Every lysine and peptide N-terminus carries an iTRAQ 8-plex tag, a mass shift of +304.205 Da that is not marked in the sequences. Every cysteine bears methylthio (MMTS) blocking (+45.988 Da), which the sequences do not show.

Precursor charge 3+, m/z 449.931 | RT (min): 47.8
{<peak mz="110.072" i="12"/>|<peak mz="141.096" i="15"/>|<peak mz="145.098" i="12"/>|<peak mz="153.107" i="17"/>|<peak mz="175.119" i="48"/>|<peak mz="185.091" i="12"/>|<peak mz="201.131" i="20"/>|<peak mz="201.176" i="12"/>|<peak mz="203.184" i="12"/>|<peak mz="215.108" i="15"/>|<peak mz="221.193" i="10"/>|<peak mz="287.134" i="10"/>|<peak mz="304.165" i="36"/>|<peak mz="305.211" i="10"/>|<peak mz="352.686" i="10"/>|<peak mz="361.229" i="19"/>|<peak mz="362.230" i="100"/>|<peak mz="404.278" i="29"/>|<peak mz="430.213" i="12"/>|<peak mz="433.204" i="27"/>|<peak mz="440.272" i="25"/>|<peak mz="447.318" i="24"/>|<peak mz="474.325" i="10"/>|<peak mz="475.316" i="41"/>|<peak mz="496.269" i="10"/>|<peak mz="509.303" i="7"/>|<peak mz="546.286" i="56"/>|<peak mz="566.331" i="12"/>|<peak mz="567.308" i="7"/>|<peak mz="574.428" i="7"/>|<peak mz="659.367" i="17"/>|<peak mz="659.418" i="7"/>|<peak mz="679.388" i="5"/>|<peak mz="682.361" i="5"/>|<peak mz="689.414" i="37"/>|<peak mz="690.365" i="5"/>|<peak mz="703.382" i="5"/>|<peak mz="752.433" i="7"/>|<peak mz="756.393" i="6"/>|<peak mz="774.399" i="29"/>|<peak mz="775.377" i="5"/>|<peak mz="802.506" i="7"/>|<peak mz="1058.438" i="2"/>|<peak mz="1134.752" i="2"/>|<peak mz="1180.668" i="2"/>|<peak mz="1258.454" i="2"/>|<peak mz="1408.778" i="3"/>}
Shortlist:
* GIVDLIEER (0.99)
Theoretical neutral mass: 1346.7712 Da
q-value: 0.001
Organism: Homo sapiens
Peak identities:
175.119,y1
287.134,y2-NH3
304.165,y2
305.211,whole tag
362.230,b1
433.204,y3
447.318,a2
475.316,b2
546.286,y4
659.367,y5
689.414,b4
756.393,y6-H2O
774.399,y6
802.506,b5

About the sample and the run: The sample was sourced from Homo sapiens. Experimental condition: strain: Calu-3; material: cells. Protein digestion was performed with trypsin. Instrument for these spectra: TripleTOF 5600.